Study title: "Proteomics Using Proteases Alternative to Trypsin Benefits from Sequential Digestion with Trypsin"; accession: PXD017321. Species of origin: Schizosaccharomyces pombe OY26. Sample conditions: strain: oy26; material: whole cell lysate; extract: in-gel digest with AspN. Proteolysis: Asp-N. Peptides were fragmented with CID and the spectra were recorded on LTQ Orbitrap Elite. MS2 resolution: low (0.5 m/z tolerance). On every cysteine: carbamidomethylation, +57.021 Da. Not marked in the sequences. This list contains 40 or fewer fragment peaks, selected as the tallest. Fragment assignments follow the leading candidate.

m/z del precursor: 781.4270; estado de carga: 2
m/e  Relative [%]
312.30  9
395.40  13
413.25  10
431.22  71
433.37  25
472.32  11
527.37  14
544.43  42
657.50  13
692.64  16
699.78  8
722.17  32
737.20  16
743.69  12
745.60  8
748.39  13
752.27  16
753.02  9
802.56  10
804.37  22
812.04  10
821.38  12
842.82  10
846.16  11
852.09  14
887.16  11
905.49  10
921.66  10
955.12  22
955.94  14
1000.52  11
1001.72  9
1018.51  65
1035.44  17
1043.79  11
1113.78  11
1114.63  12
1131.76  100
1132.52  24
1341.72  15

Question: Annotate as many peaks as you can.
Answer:
  431.22 y_4
  544.43 y_5
  657.50 y_6
  921.66 y_8
  1035.44 y_9
  527.37 b_5
  804.37 b_7
  905.49 b_8
  1018.51 b_9
  1131.76 b_10
  1341.72 b_12
  413.25 y_4-H2O
  1000.52 b_9-H2O
  1114.63 b_10-NH3
  1001.72 b_9-H2O isotope

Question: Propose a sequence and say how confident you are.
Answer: DLLNANYTLLPLTT
Certainty: very strong
Runners-up: none found